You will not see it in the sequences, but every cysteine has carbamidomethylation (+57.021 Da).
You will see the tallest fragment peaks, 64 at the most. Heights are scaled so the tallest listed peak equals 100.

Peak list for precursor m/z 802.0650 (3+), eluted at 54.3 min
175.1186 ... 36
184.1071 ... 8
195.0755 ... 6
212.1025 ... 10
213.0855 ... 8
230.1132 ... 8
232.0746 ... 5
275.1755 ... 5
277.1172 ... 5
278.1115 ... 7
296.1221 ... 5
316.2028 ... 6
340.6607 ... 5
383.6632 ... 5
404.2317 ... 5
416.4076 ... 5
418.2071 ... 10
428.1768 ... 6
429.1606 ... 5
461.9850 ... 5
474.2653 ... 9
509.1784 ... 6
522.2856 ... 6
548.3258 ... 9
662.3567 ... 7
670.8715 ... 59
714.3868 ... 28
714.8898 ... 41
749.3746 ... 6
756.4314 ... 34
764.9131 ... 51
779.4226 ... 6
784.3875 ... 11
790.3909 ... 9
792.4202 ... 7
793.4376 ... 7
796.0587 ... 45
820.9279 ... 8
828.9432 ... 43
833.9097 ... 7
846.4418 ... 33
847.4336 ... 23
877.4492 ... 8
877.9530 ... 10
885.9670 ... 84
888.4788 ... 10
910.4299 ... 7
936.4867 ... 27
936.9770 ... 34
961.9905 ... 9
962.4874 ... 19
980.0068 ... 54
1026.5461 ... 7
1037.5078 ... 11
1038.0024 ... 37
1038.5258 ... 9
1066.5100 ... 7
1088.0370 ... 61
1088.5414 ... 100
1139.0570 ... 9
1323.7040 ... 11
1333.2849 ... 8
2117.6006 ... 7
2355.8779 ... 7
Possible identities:
#1 QTTDSTNQTSPTVRPQNLPYR: 99%
Modified residues: none
Precursor mass error: -2.0 ppm
Bond coverage: 13 of 20
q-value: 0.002
Species: Mytilus edulis
Peptide ends: one end was not made by the enzyme
Peak annotations: 175.1186 [y(1)], 548.3258 [y(4)], 662.3567 [y(5)], 522.2856 [y(8)(2+)], 670.8715 [y(11)(2+)], 714.3868 [y(12)(2+)], 764.9131 [y(13)(2+)], 828.9432 [y(14)(2+)], 885.9670 [y(15)(2+)], 936.4867 [y(16)(2+)], 980.0068 [y(17)(2+)], 1037.5078 [y(18)(2+)], 1088.0370 [y(19)(2+)], 230.1132 [b(2)], 418.2071 [y(3)-17], 1026.5461 [y(8)-17], 1323.7040 [y(11)-17], 877.4492 [y(15)-17(2+)], 212.1025 [b(2)-18], 213.0855 [b(2)-17], 428.1768 [b(4)-18], 429.1606 [b(4)-17], 796.0587 [precursor-18(3+)], 714.8898 [y(12)(2+) M+1], 877.9530 [y(15)-17(2+) M+1], 1088.5414 [y(19)(2+) M+1]

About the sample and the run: Species of origin: Mytilus edulis. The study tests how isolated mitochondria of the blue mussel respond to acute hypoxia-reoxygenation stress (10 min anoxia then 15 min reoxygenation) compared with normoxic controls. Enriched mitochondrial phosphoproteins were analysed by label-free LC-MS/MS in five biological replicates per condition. Experimental condition: material: digestive gland mitochondria; extract: phosphoprotein enrichment; treatment: normoxic control. Proteolysis was carried out with trypsin. Instrument | Q Exactive.